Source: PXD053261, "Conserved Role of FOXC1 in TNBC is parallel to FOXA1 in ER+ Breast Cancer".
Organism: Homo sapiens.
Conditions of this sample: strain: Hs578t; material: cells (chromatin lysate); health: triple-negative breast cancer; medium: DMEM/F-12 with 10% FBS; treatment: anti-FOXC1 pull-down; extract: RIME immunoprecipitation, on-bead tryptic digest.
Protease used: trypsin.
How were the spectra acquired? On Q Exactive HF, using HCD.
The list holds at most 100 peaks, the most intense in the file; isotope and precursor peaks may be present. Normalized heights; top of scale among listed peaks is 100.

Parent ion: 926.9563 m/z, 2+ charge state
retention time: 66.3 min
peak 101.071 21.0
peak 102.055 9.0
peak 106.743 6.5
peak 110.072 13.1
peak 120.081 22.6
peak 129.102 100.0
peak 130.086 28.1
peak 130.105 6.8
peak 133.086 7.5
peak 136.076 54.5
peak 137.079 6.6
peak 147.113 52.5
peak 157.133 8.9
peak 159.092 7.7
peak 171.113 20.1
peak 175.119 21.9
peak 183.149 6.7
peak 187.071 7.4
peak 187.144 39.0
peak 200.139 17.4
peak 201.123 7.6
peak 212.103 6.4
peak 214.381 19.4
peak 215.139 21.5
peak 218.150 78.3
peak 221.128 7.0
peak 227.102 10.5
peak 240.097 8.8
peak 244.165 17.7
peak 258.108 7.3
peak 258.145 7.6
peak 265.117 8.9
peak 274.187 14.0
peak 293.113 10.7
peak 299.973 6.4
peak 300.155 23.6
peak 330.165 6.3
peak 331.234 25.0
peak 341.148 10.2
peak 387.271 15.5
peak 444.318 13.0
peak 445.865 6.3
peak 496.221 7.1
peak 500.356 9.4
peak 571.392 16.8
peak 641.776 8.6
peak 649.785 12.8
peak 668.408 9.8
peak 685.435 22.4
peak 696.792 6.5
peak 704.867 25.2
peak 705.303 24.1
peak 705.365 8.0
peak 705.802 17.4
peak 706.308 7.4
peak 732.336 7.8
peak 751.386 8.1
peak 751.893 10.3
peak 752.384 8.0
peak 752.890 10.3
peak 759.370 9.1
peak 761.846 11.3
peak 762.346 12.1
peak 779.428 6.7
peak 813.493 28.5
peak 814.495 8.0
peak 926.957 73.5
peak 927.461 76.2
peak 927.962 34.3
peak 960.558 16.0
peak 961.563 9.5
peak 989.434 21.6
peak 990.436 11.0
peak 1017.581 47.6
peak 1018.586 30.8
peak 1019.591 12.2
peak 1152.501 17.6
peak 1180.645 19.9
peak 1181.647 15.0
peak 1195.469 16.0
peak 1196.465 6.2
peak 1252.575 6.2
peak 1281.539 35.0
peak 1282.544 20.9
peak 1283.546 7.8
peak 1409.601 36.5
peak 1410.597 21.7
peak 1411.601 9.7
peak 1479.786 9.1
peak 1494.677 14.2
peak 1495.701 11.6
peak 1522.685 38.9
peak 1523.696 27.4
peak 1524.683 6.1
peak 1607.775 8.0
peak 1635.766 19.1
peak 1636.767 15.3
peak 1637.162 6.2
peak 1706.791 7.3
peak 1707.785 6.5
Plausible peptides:
  TLN[+0.9840]DMRQEYEQLIAK (99%)
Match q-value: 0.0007
Taxon: Homo sapiens
Neutral mass: 1851.898 Da
Ion assignments: y1-H2O = 129.102, y2 = 218.150, parent++ isotope = 927.461, parent++ = 926.957, Imm-Y = 136.076, y1 = 147.113, a2 = 187.144, b12 = 1522.685, b11 = 1409.601, b10 = 1281.539, parent++ 2nd isotope = 927.962, y1-NH3 = 130.086, b12 isotope = 1523.696, y11++ = 704.867, y3 = 331.234, b11++ = 705.303, b11 isotope = 1410.597, b8 = 989.434, b2 = 215.139, Imm-Q = 101.071, b10 isotope = 1282.544, b13 = 1635.766, b9 = 1152.501, y2-H2O = 200.139, b11++ isotope = 705.802, b13 isotope = 1636.767, y4 = 444.318, b12++ isotope = 762.346, b12++ = 761.846, b8 isotope = 990.436, internal-EY = 293.113, b11 2nd isotope = 1411.601, Imm-E = 102.055, internal-EY-CO = 265.117, internal-QE-H2O = 240.097, y11++ isotope = 705.365, a13 = 1607.775, b6 = 732.336, b10 2nd isotope = 1283.546, y2-NH3 = 201.123, b11++ 2nd isotope = 706.308, b14 = 1706.791, internal-QE = 258.108, y1-H2O isotope = 130.105, Imm-Y isotope = 137.079, b14 isotope = 1707.785, b11-NH3++ = 696.792, b3 = 330.165